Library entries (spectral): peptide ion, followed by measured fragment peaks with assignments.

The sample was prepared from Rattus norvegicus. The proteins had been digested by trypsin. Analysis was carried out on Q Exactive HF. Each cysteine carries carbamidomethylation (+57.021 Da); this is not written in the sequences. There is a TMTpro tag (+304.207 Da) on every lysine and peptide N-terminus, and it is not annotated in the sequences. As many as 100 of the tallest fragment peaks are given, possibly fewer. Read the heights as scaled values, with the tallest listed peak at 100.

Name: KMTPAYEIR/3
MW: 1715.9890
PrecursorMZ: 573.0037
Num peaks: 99
110.071 7
112.087 2 Imm-R-NH3
115.087 1
116.071 2
136.076 4 Imm-Y
156.113 1
158.092 3 y1-NH3+
159.092 1
169.097 1
175.119 16 y1+
230.170 7
232.177 4
233.180 4
271.176 3 y2-NH3+
288.203 27 y2+
293.113 1
305.214 5 tag ion
323.225 7
348.256 1
355.265 2
369.262 3 b1++
388.289 2
433.207 1
434.256 1
434.782 3 b2++
440.283 2
442.274 1
451.319 6
461.203 3
468.278 2
471.309 2
521.289 1
563.303 2
564.406 2
577.381 2
579.387 2
580.308 1 y4+
582.321 2
634.336 2
651.346 1 y5+
678.446 2
694.351 1
695.404 2
708.420 1
731.374 1 y6-NH3+
748.398 13 y6+
756.925 3
762.396 2
792.431 1
809.467 2
811.476 3
841.510 1
849.445 5 y7+
913.542 2
969.604 10 b3+
970.569 2
980.487 11 y8+
984.581 7
985.581 11
987.592 5
988.592 16
1081.682 1
1109.698 3 a5+
1137.694 14 b5+
1144.714 21
1241.668 1
1251.648 2
1255.664 1
1268.662 4
1272.672 5
1272.762 4 a6+
1300.758 6 b6+
1313.683 2
1324.687 6
1329.707 5
1336.694 1
1352.698 2
1356.714 4
1379.699 8
1383.717 10
1394.723 12
1396.725 54
1400.744 18
1401.743 21
1404.751 12
1425.726 5
1427.730 9
1429.800 14 b7+
1430.742 3
1431.744 4
1484.823 4
1487.829 3
1538.840 7
1542.845 3
1555.858 58
1557.864 100
1585.858 7
1672.966 2
1715.992 29
Estimated probability: 0.99

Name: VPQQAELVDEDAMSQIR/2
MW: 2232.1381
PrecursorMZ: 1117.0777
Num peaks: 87
110.071 1
115.087 1
138.055 4
168.065 1
175.119 6 y1+
198.124 1 int. PQ-CO
204.087 2
226.119 6 int. PQ
230.170 3
232.177 2
233.180 3
248.194 1
304.230 3
305.214 20 tag ion
321.209 1
323.225 1
354.177 5 int. PQQ
376.288 40 a1+
403.280 3
404.283 98 b1+
416.262 1 y3+
425.215 2 int. PQQA
451.320 2
486.266 1 y4-NH3+
503.293 3 y4+
537.230 1
553.215 3
554.257 5 int. PQQAE
601.399 1 a3+
629.394 4 b3+
634.335 3 y5+
639.349 1
666.299 2
667.341 4 int. PQQAEL
705.371 38 y6+
757.453 4 b4+
766.410 3
780.342 2
803.373 1 y7-NH3+
805.492 3
820.398 8 y7+
828.489 4 b5+
881.435 2
889.404 2
907.424 1
917.400 2
931.428 2 y8-H2O+
949.440 33 y8+
957.533 6 b6+
976.437 1
986.422 5
1004.432 3
1032.050 1
1047.441 1 y9-NH3+
1063.630 1
1064.467 14 y9+
1070.616 4 b7+
1099.500 2
1100.608 2
1108.573 2
1125.506 2
1163.536 11 y10+
1169.685 4 b8+
1276.621 14 y11+
1284.713 2 b9+
1387.646 2 y12-H2O+
1405.663 9 y12+
1476.700 14 y13+
1528.781 2 b11+
1587.737 6 y14-NH3+
1604.759 8 y14+
1715.795 2 y15-NH3+
1732.813 2 y15+
1794.836 3
1811.854 4 y16-H2O+
1813.846 3
1829.870 100 y16+
1928.933 2 b15-NH3+
2001.976 2
2004.981 1
2054.987 2
2056.976 1
2058.996 3
2073.010 17
2076.020 24
2216.118 3
2233.138 55 p+
Estimated probability: 0.99